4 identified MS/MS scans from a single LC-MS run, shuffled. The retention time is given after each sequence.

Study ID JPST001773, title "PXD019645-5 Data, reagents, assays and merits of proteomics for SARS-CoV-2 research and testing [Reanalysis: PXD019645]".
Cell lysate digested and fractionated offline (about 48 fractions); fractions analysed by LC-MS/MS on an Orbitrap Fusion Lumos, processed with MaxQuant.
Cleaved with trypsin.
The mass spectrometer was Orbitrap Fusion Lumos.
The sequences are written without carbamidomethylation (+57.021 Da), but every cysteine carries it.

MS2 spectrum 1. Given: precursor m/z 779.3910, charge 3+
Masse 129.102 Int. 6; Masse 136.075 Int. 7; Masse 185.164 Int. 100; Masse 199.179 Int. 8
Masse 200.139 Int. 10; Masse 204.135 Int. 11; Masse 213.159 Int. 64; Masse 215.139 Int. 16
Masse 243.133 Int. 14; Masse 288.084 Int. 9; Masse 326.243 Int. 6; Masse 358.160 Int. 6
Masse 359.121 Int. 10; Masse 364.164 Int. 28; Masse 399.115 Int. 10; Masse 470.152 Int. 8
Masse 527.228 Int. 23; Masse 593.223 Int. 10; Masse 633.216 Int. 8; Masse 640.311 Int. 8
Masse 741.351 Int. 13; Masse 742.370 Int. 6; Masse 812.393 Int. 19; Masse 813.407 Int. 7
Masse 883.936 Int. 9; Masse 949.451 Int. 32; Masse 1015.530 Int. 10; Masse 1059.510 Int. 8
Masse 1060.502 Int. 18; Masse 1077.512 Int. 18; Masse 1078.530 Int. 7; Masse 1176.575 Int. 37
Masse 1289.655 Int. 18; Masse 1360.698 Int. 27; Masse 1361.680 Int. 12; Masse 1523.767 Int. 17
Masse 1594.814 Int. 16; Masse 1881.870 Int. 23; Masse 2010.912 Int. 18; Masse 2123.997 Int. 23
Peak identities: 204.135: y2; 364.164: y3; 527.228: y4; 640.311: y5; 741.351: y6; 812.393: y7; 949.451: y8; 1077.512: y9; 1176.575: y10; 1289.655: y11; 1360.698: y12; 1523.767: y13; 1594.814: y14; 883.936: y16 2+; 1881.870: y17; 2010.912: y18; 2123.997: y19; 213.159: b2; 326.243: b3; 742.370: b7; 813.407: b8; 129.102: y1-H2O; 1059.510: y9-H2O; 1060.502: y9-NH3; 185.164: a2; 215.139: internal TL; 243.133: internal IE; 288.084: internal DGD; 358.160: internal IED; 359.121: internal DGDA; 136.075: imm. Y
Sequence: VIIEDGDAYALVQHATLYCGK
ID confidence: 99%
tR = 13.0 min

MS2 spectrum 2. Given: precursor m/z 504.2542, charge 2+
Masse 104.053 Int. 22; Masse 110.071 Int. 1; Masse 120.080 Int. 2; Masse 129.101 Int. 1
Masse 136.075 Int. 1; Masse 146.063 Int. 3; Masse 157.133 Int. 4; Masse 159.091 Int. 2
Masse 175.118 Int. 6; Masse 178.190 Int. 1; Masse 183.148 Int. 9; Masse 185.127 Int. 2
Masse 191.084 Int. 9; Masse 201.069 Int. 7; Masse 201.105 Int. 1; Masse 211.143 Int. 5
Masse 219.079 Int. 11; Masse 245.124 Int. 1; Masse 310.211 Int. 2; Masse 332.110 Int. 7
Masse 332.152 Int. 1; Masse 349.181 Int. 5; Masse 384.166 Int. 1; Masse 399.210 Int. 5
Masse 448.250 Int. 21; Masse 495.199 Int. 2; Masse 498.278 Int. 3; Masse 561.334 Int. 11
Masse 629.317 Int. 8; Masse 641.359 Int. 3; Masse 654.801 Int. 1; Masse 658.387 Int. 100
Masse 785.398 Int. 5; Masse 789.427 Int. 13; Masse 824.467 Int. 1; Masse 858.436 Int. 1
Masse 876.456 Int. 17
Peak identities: 175.118: y1; 349.181: y3; 448.250: y4; 561.334: y5; 658.387: y6; 789.427: y7; 876.456: y8; 219.079: b2; 245.124: y2-NH3; 332.152: y3-NH3; 641.359: y6-NH3; 201.069: b2-H2O; 332.110: b3-H2O; 191.084: a2; 183.148: internal PI-CO; 211.143: internal PI; 310.211: internal PIV; 104.053: imm. M
Sequence: MSMPIVSSR
ID confidence: 99%
tR = 9.0 min

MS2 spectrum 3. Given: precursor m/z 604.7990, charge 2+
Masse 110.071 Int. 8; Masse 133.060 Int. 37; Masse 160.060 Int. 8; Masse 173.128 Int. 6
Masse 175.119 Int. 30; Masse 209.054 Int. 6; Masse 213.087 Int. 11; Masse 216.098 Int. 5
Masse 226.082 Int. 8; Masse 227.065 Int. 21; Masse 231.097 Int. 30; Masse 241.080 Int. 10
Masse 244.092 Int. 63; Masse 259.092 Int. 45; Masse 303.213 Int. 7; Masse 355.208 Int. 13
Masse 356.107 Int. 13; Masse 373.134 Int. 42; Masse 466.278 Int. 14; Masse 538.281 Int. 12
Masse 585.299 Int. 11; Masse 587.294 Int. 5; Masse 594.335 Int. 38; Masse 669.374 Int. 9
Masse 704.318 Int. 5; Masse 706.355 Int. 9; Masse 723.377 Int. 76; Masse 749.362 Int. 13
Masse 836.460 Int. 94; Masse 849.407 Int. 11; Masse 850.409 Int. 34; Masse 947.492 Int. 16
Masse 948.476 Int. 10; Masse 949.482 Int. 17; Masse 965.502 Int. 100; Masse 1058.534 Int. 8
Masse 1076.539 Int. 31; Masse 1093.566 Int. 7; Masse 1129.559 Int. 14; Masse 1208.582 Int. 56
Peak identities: 175.119: y1; 303.213: y2; 466.278: y3; 594.335: y4; 723.377: y5; 836.460: y6; 965.502: y7; 1093.566: y8; 244.092: b2; 373.134: b3; 706.355: y5-NH3; 947.492: y7-H2O; 948.476: y7-NH3; 1076.539: y8-NH3; 538.281: y8-H2O 2+; 226.082: b2-H2O; 227.065: b2-NH3; 356.107: b3-NH3; 216.098: a2; 1208.582: precursor
Sequence: DQELEQYKR
ID confidence: 99%
tR = 4.1 min

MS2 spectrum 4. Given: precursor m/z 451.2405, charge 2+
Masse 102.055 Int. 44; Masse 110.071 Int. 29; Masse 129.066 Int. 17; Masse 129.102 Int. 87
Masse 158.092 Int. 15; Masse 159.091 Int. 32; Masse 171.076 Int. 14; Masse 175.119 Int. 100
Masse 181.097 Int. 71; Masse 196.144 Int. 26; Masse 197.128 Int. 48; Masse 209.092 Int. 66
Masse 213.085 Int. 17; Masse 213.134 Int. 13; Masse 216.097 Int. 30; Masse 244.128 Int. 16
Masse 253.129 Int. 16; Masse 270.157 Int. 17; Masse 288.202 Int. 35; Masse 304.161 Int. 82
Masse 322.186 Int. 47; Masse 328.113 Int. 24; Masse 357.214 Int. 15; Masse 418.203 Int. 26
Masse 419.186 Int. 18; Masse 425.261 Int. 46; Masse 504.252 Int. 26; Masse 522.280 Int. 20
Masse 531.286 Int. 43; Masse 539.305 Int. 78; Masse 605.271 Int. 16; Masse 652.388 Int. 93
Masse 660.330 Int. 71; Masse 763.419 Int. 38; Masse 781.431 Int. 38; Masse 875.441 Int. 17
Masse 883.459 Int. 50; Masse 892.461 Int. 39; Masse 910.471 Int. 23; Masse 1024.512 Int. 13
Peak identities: 175.119: y1; 304.161: y2; 418.203: y3; 531.286: y4; 660.330: y5; 158.092: y1-NH3; 102.055: imm. E
Sequence: QLELNER
ID confidence: 98%
tR = 5.4 min